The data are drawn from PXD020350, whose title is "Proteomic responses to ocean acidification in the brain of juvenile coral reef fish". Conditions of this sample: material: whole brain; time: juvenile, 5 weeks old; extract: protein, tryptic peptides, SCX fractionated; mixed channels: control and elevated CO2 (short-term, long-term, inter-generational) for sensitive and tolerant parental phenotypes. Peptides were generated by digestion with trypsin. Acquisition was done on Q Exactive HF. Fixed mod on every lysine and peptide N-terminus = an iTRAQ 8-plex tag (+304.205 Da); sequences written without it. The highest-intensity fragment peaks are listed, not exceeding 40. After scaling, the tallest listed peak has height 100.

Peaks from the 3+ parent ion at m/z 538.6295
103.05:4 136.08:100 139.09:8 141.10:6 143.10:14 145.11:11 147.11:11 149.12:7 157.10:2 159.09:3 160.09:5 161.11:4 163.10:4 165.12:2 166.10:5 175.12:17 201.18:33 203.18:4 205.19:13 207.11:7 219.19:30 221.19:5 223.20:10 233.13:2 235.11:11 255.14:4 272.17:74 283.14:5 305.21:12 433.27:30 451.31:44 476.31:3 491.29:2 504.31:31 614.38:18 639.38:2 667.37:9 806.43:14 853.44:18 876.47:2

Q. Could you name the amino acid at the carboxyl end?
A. Lysine, symbol K.

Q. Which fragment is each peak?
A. 136.08 is imm(Y); 451.31 is y1; 504.31 is b2; 433.27 is b1; 614.38 is y2; 853.44 is b5; 305.21 is cleaved tag; 235.11 is internal AY; 667.37 is b3; 207.11 is internal AY-CO; 476.31 is a2; 639.38 is a3; 876.47 is y4

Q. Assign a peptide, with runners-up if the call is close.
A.
1) QAYADFYK (confident, 99%)

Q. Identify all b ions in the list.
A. b1, b2, b3 and b5.